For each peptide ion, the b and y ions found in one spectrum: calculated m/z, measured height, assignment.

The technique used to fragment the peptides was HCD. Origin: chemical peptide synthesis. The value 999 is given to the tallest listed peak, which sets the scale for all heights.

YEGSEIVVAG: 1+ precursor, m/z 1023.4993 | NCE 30
147.076	120	y2
246.145	110	y3
293.113	799	b2
350.135	649	b3
437.167	360	b4
566.209	999	b5
679.293	929	b6
778.362	699	b7
877.430	160	b8

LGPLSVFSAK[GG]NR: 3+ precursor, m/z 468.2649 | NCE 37
171.113	100	b2
175.119	140	y1
266.154	20	y3++
268.166	140	b3
289.162	250	y2
301.672	30	y4++
345.188	30	y5++
381.250	20	b4
418.722	30	y6++
468.282	30	b5
531.300	390	y3
567.350	20	b6
602.337	420	y4
689.369	999	y5
836.437	749	y6
935.506	190	y7
1022.538	380	y8
1135.622	90	y9

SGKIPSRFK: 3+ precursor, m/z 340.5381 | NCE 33
145.061	60	b2
147.113	90	y1
273.156	70	b3
294.181	30	y2
317.687	380	y5++
363.716	20	b7++
374.229	30	y6++
386.240	140	b4
450.282	40	y3
537.314	320	y4
634.367	999	y5
747.451	130	y6